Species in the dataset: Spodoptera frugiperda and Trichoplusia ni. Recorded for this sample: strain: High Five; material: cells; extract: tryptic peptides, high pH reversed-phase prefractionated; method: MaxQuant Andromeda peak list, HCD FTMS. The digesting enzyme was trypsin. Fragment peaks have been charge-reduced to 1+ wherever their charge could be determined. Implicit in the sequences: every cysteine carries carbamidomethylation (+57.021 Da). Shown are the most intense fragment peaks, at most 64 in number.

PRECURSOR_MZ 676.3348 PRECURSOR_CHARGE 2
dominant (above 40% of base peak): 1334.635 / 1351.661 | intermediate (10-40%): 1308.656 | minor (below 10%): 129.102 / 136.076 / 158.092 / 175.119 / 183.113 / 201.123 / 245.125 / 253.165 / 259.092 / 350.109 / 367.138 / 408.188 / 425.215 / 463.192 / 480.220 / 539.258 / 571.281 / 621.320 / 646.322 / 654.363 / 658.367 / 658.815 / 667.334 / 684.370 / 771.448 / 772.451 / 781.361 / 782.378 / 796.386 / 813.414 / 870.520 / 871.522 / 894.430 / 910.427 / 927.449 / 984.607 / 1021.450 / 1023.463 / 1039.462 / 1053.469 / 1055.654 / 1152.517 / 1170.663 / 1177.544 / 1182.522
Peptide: (+43.01)-LREEIENYSR (35%) / another sequence or form (65%)
Peak identities: 129.102 a1; 136.076 immonium Y; 158.092 y1-NH3; 175.119 y1; 245.125 y2-NH3; 408.188 y3-NH3; 425.215 y3; 539.258 y4; 571.281 b4; 667.334 precursor-H2O²⁺; 684.370 b5; 796.386 b6-NH3; 813.414 b6; 910.427 y7; 927.449 b7; 1021.450 y8-H2O; 1039.462 y8; 1177.544 b9; 1351.661 precursor